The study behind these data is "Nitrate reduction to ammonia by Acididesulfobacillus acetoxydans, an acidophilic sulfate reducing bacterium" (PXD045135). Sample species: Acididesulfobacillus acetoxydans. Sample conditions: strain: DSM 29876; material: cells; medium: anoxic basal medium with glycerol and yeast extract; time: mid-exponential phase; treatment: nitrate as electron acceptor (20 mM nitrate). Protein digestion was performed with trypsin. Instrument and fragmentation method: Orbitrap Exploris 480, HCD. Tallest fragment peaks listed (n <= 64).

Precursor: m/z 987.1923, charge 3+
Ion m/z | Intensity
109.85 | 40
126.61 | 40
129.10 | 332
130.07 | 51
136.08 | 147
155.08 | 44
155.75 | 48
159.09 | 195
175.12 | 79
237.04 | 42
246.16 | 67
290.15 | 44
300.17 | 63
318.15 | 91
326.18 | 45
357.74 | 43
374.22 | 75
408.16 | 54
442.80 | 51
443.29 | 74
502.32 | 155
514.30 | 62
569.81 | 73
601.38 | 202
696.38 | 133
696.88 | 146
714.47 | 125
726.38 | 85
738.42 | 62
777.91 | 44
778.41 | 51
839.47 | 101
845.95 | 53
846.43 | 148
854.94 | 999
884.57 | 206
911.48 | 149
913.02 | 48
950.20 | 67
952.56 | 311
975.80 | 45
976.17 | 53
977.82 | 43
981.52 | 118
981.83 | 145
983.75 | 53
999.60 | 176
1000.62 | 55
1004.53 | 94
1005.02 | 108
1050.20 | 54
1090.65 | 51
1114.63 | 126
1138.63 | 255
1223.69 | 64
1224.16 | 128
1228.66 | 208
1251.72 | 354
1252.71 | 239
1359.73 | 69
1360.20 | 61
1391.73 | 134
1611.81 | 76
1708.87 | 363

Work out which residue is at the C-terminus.
Arginine (R)

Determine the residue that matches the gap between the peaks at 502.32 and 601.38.
Delta = 99.06; match: valine (V) (residue mass 99.07).

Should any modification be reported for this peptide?
Modifications to report: none.

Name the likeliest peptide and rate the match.
1. IKGTNPDLIWLPGYYNDDGLIVKQAR [good]

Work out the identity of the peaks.
| m/z | ion |
|---|---|
| 136.08 | immonium Y |
| 155.08 | PG internal |
| 159.09 | immonium W |
| 175.12 | y1 |
| 246.16 | y2 |
| 300.17 | IW internal |
| 318.15 | PGY internal |
| 357.74 | y6 2+ |
| 374.22 | y3 |
| 442.80 | y8 2+ |
| 502.32 | y4 |
| 514.30 | b5 |
| 569.81 | b10 2+ |
| 601.38 | y5 |
| 696.38 | y12 2+ |
| 696.88 | y12 2+ isotope |
| 714.47 | y6 |
| 726.38 | b7 |
| 738.42 | PDLIWL internal |
| 777.91 | y13 2+ |
| 778.41 | y13 2+ isotope |
| 839.47 | b8 |
| 845.95 | y15-H2O 2+ |
| 846.43 | y15-NH3 2+ |
| 854.94 | y15 2+ |
| 884.57 | y8 |
| 911.48 | y16 2+ |
| 952.56 | b9 |
| 981.52 | parent-NH3 3+ |
| 999.60 | y9 |
| 1004.53 | y17 2+ |
| 1114.63 | y10 |
| 1138.63 | b10 |
| 1228.66 | y11 |
| 1251.72 | b11 |
| 1359.73 | y24 2+ |
| 1391.73 | y12 |
| 1611.81 | y14 |
| 1708.87 | y15 |

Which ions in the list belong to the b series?
b5, b7, b8, b9, b10 and b11.

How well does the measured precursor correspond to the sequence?
A theoretical m/z of 987.1941 puts the error at -1.8 ppm.

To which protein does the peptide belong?
Extracellular ligand-binding receptor (DEACI_0435, A0A8S0XAH4), residues 228 to 253.

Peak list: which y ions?
y1, y2, y3, y4, y5, y6, y8, y9, y10, y11, y12, y13, y14, y15, y16, y17 and y24.